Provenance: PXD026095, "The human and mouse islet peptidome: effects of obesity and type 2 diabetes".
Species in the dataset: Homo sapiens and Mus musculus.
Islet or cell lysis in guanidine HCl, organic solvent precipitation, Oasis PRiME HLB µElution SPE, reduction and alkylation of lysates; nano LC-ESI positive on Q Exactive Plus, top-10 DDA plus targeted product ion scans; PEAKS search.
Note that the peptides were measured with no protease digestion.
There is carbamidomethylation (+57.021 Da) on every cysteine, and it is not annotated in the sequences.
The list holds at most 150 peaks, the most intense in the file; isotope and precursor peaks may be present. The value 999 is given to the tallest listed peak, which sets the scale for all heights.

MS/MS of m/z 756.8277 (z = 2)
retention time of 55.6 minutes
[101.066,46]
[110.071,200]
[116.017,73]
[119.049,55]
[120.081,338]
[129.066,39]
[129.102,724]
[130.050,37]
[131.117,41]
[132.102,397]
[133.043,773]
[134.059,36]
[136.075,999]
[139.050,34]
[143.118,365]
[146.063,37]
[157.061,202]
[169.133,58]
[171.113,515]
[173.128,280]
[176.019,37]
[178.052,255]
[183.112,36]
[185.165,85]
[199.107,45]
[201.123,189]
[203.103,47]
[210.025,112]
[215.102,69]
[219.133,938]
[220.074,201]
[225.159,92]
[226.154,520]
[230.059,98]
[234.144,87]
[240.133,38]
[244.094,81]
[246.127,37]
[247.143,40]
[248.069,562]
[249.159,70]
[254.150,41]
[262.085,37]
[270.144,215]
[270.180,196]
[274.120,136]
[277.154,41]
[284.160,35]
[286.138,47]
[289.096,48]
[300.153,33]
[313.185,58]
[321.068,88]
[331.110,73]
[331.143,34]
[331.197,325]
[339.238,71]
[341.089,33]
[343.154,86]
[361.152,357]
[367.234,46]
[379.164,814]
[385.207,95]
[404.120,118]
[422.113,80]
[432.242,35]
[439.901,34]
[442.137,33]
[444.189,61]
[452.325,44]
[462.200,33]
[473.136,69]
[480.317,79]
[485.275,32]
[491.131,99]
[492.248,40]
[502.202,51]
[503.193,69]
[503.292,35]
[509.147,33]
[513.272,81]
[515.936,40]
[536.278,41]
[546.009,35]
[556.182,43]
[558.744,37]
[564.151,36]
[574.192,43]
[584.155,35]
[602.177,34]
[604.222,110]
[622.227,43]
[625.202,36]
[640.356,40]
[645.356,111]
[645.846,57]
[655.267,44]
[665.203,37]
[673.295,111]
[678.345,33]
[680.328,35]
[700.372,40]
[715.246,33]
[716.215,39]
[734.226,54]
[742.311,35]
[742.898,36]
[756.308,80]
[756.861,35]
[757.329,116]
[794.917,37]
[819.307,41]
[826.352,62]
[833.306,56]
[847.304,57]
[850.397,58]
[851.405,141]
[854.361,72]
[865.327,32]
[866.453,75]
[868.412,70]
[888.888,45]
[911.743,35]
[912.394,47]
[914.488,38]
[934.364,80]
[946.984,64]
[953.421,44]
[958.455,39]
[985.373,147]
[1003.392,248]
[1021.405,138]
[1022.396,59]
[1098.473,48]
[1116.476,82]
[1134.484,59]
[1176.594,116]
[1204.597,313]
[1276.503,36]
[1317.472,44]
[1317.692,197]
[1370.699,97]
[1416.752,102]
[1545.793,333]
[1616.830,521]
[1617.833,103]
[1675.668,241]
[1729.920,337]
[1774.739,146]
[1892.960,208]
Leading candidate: GIVDQCCTSICSL
Probability correct: 99%
Modified residues: only the fixed ones | Elemental formula: C59H101N17O23S3 | Calculated mass: 1511.6418 Da | Matched intensity: 31% | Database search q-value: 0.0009 | Precursor neutral mass: 1511.641 Da | Residues the ladder does not order: G1-I2, Q5-C6
Annotated peaks: 132.102 (y1) | 133.043 (imm C(cam)) | 143.118 (a2) | 171.113 (b2) | 201.123 (y2-H2O) | 219.133 (y2) | 270.180 (b3) | 361.152 (y3-H2O) | 379.164 (y3) | 385.207 (b4) | 404.120 (DQC internal) | 422.113 (CCT internal) | 462.200 (CTSI internal) | 492.248 (y4) | 503.193 (VDQC internal) | 509.147 (CCTS internal) | 564.151 (DQCC internal) | 673.295 (b6) | 680.328 (y6) | 934.364 (b8) | 1003.392 (b9-H2O) | 1021.405 (b9) | 1116.476 (b10-H2O) | 1134.484 (b10) | 1276.503 (b11-H2O)